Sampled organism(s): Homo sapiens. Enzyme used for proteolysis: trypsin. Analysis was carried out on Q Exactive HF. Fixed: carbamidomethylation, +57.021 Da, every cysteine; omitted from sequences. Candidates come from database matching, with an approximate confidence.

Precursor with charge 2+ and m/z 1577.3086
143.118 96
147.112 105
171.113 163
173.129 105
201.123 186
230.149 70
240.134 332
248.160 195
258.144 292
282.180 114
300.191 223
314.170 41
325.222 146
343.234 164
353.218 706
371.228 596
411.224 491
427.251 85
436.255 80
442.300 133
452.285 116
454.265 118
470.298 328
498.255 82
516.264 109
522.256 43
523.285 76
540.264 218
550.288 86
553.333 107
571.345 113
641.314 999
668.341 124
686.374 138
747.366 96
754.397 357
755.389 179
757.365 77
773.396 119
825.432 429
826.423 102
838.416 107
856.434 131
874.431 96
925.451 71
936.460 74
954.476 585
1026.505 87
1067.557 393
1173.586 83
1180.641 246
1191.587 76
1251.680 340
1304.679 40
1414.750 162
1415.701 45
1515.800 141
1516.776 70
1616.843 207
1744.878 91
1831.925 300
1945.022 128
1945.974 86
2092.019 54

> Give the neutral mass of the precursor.
Evaluating 2 × (m/z − 1.00728) gives 3152.603 Da.

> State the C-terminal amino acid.
Lysine [K].

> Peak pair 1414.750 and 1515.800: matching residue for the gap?
A residue mass of 101.048, that of threonine (T), matches the observed gap of 101.050.

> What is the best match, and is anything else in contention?
AVSLVTDSTSTFLSQTTYALIEAITEYTK
Posterior probability: 99%

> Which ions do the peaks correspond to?
143.118 = a_2; 147.112 = y_1; 171.113 = b_2; 173.129 = internal SL-CO; 201.123 = internal SL; 230.149 = a_3; 240.134 = b_3-H2O; 248.160 = y_2; 258.144 = b_3; 282.180 = internal VSL-H2O; 300.191 = internal VSL; 314.170 = internal IEA; 343.234 = a_4; 353.218 = b_4-H2O; 371.228 = b_4; 411.224 = y_3; 427.251 = internal ALIE; 442.300 = a_5; 452.285 = b_5-H2O; 470.298 = b_5; 522.256 = y_4-H2O; 540.264 = y_4; 553.333 = b_6-H2O; 571.345 = b_6; 641.314 = y_5; 686.374 = b_7; 754.397 = y_6; 755.389 = b_8-H2O; 773.396 = b_8; 825.432 = y_7; 856.434 = b_9-H2O; 936.460 = y_8-H2O; 954.476 = y_8; 1067.557 = y_9; 1180.641 = y_10; 1191.587 = b_12-H2O; 1251.680 = y_11; 1304.679 = b_13-H2O; 1414.750 = y_12; 1515.800 = y_13; 1616.843 = y_14; 1744.878 = y_15; 1831.925 = y_16; 1945.022 = y_17

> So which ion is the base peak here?
You are looking at y_5 at m/z 641.314, which corresponds to the last 5 residues (TEYTK), charge 1+.